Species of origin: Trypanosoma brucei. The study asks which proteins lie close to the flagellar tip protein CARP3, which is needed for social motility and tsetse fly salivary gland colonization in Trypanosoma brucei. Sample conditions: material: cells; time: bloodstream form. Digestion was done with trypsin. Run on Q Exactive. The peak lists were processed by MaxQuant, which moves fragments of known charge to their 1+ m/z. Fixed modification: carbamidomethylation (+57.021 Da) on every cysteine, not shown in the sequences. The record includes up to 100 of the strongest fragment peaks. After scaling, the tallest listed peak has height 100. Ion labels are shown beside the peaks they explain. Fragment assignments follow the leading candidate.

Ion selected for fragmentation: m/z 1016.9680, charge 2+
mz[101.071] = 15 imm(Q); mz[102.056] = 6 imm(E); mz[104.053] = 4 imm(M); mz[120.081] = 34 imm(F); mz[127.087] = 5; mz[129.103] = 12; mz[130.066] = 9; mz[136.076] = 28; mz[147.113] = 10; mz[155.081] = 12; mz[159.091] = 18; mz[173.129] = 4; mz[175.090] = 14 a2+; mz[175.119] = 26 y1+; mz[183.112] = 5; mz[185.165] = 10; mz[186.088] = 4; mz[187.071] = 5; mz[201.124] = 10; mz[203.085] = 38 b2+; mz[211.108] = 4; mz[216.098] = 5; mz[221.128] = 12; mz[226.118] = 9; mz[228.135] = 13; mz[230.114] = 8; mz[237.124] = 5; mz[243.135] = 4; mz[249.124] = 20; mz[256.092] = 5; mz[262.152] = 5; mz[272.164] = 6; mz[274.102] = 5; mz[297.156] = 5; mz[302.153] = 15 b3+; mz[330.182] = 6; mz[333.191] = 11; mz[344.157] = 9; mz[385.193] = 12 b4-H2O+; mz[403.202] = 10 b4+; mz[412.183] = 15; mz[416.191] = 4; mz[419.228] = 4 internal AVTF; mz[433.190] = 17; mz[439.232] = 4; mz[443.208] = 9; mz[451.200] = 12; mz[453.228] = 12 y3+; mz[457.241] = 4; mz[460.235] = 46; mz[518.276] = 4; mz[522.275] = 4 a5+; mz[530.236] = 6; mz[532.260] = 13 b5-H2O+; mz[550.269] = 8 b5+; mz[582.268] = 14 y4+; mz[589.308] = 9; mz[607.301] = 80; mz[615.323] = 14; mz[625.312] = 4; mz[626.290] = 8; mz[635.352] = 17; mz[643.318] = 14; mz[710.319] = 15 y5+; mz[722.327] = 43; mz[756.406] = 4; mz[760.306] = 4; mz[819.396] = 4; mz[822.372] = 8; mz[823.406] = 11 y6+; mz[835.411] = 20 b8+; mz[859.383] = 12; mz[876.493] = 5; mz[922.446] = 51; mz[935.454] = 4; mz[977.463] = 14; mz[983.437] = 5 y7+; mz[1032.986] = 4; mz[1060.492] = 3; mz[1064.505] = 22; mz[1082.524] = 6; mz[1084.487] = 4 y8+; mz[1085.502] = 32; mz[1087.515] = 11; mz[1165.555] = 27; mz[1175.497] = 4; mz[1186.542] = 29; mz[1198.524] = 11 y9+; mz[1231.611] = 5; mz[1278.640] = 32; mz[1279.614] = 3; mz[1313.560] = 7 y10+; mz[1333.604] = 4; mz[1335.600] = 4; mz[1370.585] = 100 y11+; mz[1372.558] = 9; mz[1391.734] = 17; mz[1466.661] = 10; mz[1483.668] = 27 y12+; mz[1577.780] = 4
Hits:
#1 MAVTFIGN[Deamidated]NTCIQEMFR: 95%
Elemental formula: C87H137N23O27S3 | Theoretical neutral mass: 2031.9216 Da | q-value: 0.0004 | From protein: Tubulin beta chain (TB927.1.2330, Q4GYY6) | Residues: 363-379 | Observed mass: 2031.921 Da | Stretches of unproven order: M1-A2, M15-F16